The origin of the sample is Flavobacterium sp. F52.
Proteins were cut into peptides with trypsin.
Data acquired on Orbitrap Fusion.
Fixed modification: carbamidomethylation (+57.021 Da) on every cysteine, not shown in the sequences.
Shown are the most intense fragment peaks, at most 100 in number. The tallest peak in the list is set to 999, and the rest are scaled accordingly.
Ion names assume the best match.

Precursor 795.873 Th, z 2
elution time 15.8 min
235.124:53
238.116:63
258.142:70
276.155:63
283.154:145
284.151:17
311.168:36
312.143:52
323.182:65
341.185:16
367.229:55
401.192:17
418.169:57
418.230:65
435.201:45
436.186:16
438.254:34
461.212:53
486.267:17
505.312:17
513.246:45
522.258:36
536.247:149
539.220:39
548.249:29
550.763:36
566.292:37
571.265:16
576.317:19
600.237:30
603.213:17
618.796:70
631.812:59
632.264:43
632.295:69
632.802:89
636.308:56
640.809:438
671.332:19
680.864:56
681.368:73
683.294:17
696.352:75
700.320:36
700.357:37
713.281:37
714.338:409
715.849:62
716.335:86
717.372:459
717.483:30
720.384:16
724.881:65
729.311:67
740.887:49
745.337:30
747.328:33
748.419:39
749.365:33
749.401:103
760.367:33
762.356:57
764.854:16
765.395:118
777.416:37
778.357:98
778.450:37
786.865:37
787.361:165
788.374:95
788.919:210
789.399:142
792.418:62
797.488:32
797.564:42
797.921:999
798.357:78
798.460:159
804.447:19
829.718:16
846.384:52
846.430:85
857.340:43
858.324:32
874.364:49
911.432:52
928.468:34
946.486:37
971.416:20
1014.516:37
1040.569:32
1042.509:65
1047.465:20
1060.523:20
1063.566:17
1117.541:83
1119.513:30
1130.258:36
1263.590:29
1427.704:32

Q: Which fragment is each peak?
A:
  276.155 y2
  717.372 y6
  946.486 y8
  1060.523 y9
  1117.541 y10
  640.809 y11++
  714.338 y12++
  874.364 b7
  971.416 b8
  258.142 y2-H2O
  700.357 y6-NH3
  928.468 y8-H2O
  1042.509 y9-H2O
  522.258 y9-NH3++
  550.763 y10-NH3++
  1263.590 y11-NH3
  631.812 y11-H2O++
  632.295 y11-NH3++
  857.340 b7-NH3
  786.865 p-H2O++
  787.361 p-NH3++
  571.265 int(PDKTE)
  632.802 y11-NH3++ 13C

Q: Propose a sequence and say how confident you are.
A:
  YFYGNTQPDKTEK 0.99

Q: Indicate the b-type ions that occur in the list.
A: b7 and b8.